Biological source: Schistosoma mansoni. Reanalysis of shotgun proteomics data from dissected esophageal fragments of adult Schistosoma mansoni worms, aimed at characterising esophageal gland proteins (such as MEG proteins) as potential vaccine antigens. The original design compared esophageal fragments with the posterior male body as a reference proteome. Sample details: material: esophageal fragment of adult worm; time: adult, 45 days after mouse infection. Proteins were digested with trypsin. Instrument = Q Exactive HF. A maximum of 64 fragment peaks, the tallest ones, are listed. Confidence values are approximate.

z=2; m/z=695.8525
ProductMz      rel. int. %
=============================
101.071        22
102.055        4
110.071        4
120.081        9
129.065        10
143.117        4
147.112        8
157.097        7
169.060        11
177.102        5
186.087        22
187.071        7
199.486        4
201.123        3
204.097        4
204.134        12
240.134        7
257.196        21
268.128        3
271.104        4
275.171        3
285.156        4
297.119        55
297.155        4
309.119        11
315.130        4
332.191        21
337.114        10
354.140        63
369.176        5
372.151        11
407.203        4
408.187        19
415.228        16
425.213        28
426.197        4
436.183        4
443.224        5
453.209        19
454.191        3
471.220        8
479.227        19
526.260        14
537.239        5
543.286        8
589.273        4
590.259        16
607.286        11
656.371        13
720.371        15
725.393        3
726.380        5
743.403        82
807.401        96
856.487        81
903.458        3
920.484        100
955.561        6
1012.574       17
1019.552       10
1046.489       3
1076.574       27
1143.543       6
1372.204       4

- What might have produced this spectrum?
  EGQGVISLQM(ox)GAGK
Confidence in the match: high, 99%

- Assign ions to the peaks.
  101.07 = immonium Q, 102.06 = a1, 129.07 = int(GA), 147.11 = y1, 157.10 = int(GV), 169.06 = b2-H2O, 186.09 = int(GQ), 187.07 = b2, 201.12 = int(IS), 204.13 = y2, 275.17 = y3, 285.16 = int(QGV), 297.12 = b3-H2O, 315.13 = b3, 332.19 = y4, 354.14 = b4-H2O, 372.15 = b4, 415.23 = y5-CH4SO, 443.22 = a5, 453.21 = b5-H2O, 454.19 = b5-NH3, 471.22 = b5, 479.23 = y5, 543.29 = y6-CH4SO, 590.26 = y6-NH3, 607.29 = y6, 656.37 = y7-CH4SO, 720.37 = y7, 743.40 = y8-CH4SO, 807.40 = y8, 856.49 = y9-CH4SO, 903.46 = y9-NH3, 920.48 = y9, 955.56 = y10-CH4SO, 1012.57 = y11-CH4SO, 1019.55 = y10, 1076.57 = y11

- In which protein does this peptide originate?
  Calponin (G4LUS0), residues 327 to 340 (shared; other genes: 1).